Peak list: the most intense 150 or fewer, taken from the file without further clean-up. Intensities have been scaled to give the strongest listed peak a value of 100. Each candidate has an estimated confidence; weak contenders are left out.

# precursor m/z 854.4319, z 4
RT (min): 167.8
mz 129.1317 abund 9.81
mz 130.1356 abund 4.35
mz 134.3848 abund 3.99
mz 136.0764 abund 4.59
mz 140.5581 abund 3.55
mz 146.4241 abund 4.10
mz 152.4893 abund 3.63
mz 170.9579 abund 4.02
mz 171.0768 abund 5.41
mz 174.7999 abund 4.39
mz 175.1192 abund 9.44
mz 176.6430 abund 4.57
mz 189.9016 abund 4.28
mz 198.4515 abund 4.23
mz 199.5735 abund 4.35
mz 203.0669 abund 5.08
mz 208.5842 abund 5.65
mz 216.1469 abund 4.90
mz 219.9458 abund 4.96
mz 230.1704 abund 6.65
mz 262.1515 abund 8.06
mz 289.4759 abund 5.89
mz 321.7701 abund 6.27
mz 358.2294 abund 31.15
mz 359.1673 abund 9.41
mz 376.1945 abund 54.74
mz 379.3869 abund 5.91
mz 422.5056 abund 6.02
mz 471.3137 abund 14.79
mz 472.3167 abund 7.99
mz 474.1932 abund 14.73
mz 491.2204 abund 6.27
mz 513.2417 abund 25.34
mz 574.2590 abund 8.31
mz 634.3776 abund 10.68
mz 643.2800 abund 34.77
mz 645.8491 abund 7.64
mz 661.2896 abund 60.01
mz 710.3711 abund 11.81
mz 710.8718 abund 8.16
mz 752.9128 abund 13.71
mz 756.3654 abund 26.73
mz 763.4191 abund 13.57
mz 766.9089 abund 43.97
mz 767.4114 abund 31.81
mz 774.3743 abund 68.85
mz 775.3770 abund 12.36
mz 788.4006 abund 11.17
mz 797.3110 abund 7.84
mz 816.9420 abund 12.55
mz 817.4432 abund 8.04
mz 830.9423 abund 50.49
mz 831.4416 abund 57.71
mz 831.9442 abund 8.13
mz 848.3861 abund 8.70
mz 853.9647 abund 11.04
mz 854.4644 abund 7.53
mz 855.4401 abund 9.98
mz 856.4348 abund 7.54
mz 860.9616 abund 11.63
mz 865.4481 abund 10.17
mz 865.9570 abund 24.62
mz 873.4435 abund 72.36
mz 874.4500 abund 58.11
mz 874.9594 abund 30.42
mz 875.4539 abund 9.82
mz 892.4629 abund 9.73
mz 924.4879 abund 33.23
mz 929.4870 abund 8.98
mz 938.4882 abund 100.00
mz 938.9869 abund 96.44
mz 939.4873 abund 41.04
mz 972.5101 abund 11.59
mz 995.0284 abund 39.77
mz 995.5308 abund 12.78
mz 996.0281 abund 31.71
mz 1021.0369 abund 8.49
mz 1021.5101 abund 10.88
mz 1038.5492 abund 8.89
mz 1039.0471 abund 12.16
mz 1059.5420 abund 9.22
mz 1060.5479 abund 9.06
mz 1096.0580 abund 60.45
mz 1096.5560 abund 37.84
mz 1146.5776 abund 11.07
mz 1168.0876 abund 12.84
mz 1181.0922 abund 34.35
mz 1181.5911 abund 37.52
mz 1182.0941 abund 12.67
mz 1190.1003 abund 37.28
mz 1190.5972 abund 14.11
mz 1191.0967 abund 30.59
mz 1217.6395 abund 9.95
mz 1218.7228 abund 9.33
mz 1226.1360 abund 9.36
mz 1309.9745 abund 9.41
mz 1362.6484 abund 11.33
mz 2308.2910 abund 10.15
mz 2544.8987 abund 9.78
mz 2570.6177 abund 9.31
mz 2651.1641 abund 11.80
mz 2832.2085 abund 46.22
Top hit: (+229.16)-QLYEEEIRELQSQISDTSVVLSM(+15.99)DNSR
Conf.: 99%
Modifications: a TMT 6/10/11-plex tag on the N-terminus and oxidation on M23; Elemental formula: C140[13C]4H237N38[15N]O54S; Calculated mass: 3413.6823 Da; Precursor error: +4.7 ppm; Matched intensity: 72%; Cleavages seen: 20 of 26; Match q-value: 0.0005; Taxon: Homo sapiens; Observed mass: 3413.698 Da
Peak labels:
b13 2+: 938.4882
b13 2+ isotope: 938.9869
y8-CH4SO: 873.4435
y7-CH4SO: 774.3743
b16 2+: 1096.0580
y6-CH4SO: 661.2896
y8-CH4SO isotope: 874.4500
b11 2+ isotope: 831.4416
y3: 376.1945
b11 2+: 830.9423
b10 2+: 766.9089
b13 2+ 2nd isotope: 939.4873
b14 2+: 995.0284
b16 2+ isotope: 1096.5560
b18-H2O 2+ isotope: 1181.5911
b18 2+: 1190.1003
b18-H2O 2+: 1181.0922
b10 2+ isotope: 767.4114
b1: 358.2294
b18 2+ 2nd isotope: 1191.0967
b2: 471.3137
y4-NH3: 474.1932
b18 2+ isotope: 1190.5972
b4: 763.4191
b14 2+ isotope: 995.5308
b18-H2O 2+ 2nd isotope: 1182.0941
y7-CH4SO isotope: 775.3770
b15 2+ isotope: 1039.0471
b9 2+: 710.3711
y9-CH4SO: 972.5101
y13-CH4SO: 1362.6484
b17 2+: 1146.5776
b6: 1021.5101
b3: 634.3776
b12-H2O 2+: 865.4481
y8-CH4SO 2nd isotope: 875.4539
reporter: 129.1317
b5: 892.4629
y1: 175.1192
y3-NH3: 359.1673
y10-CH4SO: 1059.5420
y10-CH4SO isotope: 1060.5479
b13-H2O 2+: 929.4870
b15 2+: 1038.5492
y5-CH4SO: 574.2590
b9 2+ isotope: 710.8718
b11 2+ 2nd isotope: 831.9442
y2: 262.1515
b2 isotope: 472.3167
b8 2+: 645.8491
cleaved tag: 230.1704
y4: 491.2204
int. SD: 203.0669
immonium Y: 136.0764
reporter: 130.1356

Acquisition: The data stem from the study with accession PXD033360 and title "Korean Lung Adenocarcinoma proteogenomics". The biological source of the sample is Homo sapiens. Sample details: material: lung tissue; clinical group: never-smoker lung adenocarcinoma without EGFR or ALK alteration; extract: tryptic peptides, high-pH reversed-phase fraction, global proteome; fraction: 8. The proteins underwent trypsin digestion. Instrument used: Q Exactive. Fragmentation used: HCD.